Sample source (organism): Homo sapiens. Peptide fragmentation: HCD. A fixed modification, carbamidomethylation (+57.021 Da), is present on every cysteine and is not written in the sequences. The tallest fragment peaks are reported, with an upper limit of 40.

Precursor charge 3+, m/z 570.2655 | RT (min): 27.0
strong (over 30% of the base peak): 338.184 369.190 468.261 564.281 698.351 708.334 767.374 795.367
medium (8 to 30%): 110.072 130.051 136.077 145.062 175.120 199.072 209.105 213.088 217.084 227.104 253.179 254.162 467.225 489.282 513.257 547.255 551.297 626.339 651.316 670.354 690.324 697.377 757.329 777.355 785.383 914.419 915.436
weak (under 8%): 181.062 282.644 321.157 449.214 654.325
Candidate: RPDVTESESGSPEYR (0.99)
Molecular formula: C70H109N21O29 | Intensity explained: 85% | Backbone bonds with an ion: 12 of 14 | Observed mass: 1707.775 Da | Order taken from the database: R1-P2, T5-E6
Labelled peaks: 136.077 is imm. Y, 145.062 is internal SG, 175.120 is y1, 199.072 is internal ES-H2O, 213.088 is internal PD, 217.084 is internal ES, 227.104 is internal PE, 254.162 is b2, 282.644 is y4²⁺, 321.157 is y2-NH3, 338.184 is y2, 369.190 is b3, 449.214 is y3-H2O, 467.225 is y3, 468.261 is b4, 547.255 is y4-NH3, 551.297 is b5-H2O, 564.281 is y4, 651.316 is y5, 670.354 is a6, 690.324 is y6-H2O, 698.351 is b6, 708.334 is y6, 767.374 is b7-H2O, 777.355 is y7-H2O, 785.383 is b7, 795.367 is y7, 914.419 is b8